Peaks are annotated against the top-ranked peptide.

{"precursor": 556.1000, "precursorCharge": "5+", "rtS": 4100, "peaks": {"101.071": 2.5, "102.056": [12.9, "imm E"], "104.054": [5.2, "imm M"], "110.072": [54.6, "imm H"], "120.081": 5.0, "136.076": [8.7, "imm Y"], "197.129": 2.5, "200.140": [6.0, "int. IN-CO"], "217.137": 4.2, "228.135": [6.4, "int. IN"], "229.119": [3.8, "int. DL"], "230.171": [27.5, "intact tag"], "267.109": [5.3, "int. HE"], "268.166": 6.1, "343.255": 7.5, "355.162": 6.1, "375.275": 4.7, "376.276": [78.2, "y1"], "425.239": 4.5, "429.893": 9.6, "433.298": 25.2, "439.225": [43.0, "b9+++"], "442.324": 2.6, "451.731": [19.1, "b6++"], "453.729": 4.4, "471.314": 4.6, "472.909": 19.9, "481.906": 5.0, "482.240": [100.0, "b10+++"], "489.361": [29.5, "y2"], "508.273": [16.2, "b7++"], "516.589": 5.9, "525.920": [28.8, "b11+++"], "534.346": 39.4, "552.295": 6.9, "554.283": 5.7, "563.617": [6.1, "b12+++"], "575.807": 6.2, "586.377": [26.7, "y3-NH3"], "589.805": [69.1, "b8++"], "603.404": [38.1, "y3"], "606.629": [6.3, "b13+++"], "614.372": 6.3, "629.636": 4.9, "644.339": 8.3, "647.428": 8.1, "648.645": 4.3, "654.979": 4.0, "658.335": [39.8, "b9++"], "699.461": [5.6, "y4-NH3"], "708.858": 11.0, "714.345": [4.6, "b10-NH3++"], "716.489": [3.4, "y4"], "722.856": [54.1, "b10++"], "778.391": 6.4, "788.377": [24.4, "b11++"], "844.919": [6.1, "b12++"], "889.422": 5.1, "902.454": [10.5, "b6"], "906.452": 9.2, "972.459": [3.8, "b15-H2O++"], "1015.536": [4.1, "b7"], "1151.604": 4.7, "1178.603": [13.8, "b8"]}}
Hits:
  (+229.16)-TREGNDLYHEMIESGVINLK(+229.16), probability 99%
Modified residues: a TMT 6/10/11-plex tag on the N-terminus and a TMT 6/10/11-plex tag on K20
Elemental formula: C115[13C]8H200N30[15N]2O38S
Backbone bonds with an ion: 12 of 19
From protein: ATP synthase F(1) complex catalytic subunit beta, mitochondrial (Atp5f1b, P56480)
Position in protein: 240-259
Organism: Mus musculus
Measured neutral mass: 2775.464 Da
Order not fixed by the main ion series: T1-D6, S14-V16

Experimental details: Material from Mus musculus was analysed. Experimental condition: material: skeletal muscle. The digesting enzyme was trypsin. Measured on Q Exactive HF.